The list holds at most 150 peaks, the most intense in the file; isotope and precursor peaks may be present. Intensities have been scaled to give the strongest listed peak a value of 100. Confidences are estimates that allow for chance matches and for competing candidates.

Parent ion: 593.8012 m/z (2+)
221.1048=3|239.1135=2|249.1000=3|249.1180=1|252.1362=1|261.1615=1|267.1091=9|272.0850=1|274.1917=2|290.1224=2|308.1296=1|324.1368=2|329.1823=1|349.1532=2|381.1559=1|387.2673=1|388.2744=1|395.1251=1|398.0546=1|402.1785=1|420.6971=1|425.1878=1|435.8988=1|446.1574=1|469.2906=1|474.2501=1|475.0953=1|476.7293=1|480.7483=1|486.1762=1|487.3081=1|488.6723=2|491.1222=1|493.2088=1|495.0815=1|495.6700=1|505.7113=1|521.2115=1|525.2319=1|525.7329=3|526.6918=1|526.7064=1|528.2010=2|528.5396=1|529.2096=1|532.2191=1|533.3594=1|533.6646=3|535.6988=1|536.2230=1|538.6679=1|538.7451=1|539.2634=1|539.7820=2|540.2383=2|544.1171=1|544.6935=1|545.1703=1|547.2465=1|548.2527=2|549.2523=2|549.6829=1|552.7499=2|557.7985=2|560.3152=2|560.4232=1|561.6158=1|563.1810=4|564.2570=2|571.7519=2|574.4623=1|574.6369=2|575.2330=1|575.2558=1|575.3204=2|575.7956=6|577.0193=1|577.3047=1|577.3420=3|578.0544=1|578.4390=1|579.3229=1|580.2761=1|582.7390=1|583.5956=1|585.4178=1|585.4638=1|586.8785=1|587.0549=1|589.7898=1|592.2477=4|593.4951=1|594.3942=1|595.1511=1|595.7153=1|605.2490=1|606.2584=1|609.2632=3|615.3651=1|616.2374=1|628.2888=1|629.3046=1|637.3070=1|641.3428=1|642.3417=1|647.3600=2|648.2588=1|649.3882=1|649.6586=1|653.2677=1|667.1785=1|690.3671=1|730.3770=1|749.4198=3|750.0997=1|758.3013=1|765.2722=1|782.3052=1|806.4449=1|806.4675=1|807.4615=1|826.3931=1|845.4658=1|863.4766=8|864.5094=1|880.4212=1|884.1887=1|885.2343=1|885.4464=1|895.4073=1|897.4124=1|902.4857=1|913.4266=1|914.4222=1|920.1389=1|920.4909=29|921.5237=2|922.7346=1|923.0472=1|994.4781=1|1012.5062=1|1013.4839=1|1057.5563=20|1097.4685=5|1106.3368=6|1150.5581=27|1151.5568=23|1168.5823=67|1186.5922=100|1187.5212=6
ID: EHGGGTAW(kyn)IVR
Conf.: probable
Runners-up: none
Modified residues: oxidation to kynurenine on W8
Molecular formula: C51H79N17O16
Theoretical neutral mass: 1185.5891 Da
Error: -1.0 ppm
Intensity explained: 40%
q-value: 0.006
Protein match: Copper resistance protein B (CCNA_01016, A0A0H3C699)
Protein's organism: Caulobacter vibrioides
Measured neutral mass: 1185.588 Da
Residues whose order the peaks leave open: T6-A7, V10-R11
Peak annotations:
274.19 y(2)
387.27 y(3)
577.34 y(4)
749.42 y(6)
806.44 y(7)
863.48 y(8)
920.49 y(9)
1057.56 y(10)
267.11 b(2)
381.16 b(4)
913.43 b(9)
560.32 y(4)-NH3
845.47 y(8)-H2O
902.49 y(9)-H2O
249.10 b(2)-H2O
521.21 b(6)-H2O
782.31 b(8)-H2O
895.41 b(9)-H2O
994.48 b(10)-H2O
239.11 a(2)
1186.59 parent

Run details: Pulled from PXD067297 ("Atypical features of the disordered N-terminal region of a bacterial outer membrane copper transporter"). Organism: Caulobacter vibrioides NA1000. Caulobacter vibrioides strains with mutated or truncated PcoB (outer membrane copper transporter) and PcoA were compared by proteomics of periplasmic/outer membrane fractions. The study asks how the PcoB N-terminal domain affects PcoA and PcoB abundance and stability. Recorded for this sample: strain: NA1000; medium: PYE. Proteins were digested with trypsin. Instrument | timsTOF Pro.